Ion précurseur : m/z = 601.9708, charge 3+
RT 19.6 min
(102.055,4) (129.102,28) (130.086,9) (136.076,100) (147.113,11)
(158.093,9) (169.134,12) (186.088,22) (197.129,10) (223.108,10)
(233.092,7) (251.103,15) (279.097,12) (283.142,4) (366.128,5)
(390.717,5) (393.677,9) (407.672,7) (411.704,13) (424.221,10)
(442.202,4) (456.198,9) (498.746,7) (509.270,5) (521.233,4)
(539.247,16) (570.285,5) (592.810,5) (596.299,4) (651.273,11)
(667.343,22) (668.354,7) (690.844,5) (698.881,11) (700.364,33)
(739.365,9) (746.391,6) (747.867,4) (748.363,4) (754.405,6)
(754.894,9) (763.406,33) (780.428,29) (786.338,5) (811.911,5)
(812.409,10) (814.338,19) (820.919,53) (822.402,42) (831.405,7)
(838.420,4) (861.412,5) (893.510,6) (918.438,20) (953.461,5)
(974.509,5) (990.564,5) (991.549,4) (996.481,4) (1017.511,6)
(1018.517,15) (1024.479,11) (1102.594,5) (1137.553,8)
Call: YDESRYPILKDNYK
Posterior probability: 0.99
Mods: none
Elemental formula: C82H122N20O26
Monoisotopic mass: 1802.8839 Da
Precursor error: +3.7 ppm
Matched intensity: 63%
Cleavages seen: 12 of 13
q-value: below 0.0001
Species: Methanococcus maripaludis
Measured neutral mass: 1802.891 Da
Peak labels:
y1+ 147.113
y3+ 424.221
y4+ 539.247
y5+ 667.343
y6+ 780.428
y6++ 390.717
y7+ 893.510
y8+ 990.564
y11++ 698.881
y12++ 763.406
y12+++ 509.270
y13++ 820.919
b2+ 279.097
b5+ 651.273
b6+ 814.338
b6++ 407.672
b7++ 456.198
b8+ 1024.479
b9+ 1137.553
b11++ 690.844
b12++ 747.867
y1-H2O+ 129.102
y1-NH3+ 130.086
y4-H2O+ 521.233
y12-H2O++ 754.405
y12-NH3++ 754.894
y13-H2O++ 811.911
y13-NH3++ 812.409
a2+ 251.103
a6+ 786.338
a8+ 996.481
p-NH3+++ 596.299
E immonium 102.055
Y immonium 136.076
b12++ M+1 748.363
Likely also present: ANVSMPEVAER [z=2] - b2+ 186.088, y6+ 700.364, y7+ 831.405, y8+ 918.438, y9+ 1017.511

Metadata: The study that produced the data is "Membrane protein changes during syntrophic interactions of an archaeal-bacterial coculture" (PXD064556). Species in the dataset: Nitratidesulfovibrio vulgaris str. Hildenborough and Methanococcus maripaludis S2. Sample conditions: treatment: monoculture; material: whole cells; medium: CCMA medium, anaerobic, 37 °C; time: stationary phase. Proteolysis: trypsin. Spectra were recorded on Orbitrap Exploris 480 using HCD fragmentation.